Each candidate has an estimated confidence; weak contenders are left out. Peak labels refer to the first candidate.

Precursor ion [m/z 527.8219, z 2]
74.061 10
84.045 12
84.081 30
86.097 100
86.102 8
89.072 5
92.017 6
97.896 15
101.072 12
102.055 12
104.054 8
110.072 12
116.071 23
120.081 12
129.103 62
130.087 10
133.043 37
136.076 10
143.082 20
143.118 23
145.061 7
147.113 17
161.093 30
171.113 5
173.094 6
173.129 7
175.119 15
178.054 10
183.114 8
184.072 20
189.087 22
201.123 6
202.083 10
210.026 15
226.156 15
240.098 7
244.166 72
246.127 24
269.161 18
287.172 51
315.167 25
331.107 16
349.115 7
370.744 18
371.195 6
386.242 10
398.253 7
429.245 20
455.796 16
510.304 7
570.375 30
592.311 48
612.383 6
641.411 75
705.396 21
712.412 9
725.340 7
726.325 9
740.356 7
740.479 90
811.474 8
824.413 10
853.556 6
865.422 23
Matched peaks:
147.113: y1
244.166: y2
570.375: y5
641.411: y6
740.479: y7
370.744: y7²⁺
853.556: y8
455.796: y9²⁺
145.061: b2
202.083: b3
315.167: b4
712.412: b8
811.474: b9
129.103: y1-H2O
130.087: y1-NH3
226.156: y2-H2O
184.072: b3-H2O
287.172: a4
143.082: internal-AA
143.118: internal-GI-CO
171.113: internal-GI
398.253: internal-VAAR
84.081: immonium K-NH3
86.097: immonium L/I
Leading candidate: GSGIVAARVPK 99%
Modifications: none
Precursor error: -0.2 ppm
Explained intensity: 57%
Backbone bonds with an ion: 8 of 10
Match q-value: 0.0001
Neutral mass: 1053.629 Da
Order not shown by the fragments: G1-S2, A7-R8

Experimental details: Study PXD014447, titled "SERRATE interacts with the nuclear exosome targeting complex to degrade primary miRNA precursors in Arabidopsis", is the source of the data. Sampled organism(s): Arabidopsis thaliana. The digestion used trypsin. Spectra were acquired on Q Exactive.